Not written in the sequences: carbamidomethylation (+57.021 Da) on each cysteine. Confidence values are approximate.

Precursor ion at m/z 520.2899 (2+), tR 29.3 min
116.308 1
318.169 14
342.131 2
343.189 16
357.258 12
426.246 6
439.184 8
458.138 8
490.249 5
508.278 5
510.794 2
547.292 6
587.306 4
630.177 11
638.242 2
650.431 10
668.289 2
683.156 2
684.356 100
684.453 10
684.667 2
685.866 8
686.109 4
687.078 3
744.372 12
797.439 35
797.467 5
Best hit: ELIPPEDVK, good
PTMs: none | Formula: C47H78N10O16 | Explained intensity: 53% | Bond coverage: 4 of 8 | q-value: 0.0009
Fragment ions: [(342.131, "int. PED"), (439.184, "int. PPED"), (490.249, "y4"), (587.306, "y5"), (684.356, "y6"), (797.439, "y7")]

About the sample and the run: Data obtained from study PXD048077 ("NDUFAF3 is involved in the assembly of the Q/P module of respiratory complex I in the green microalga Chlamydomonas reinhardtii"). The sample was taken from Chlamydomonas reinhardtii. The sample: material: purified mitochondria; extract: immunoprecipitation eluate. Protease used: trypsin. Spectrometer: Q Exactive.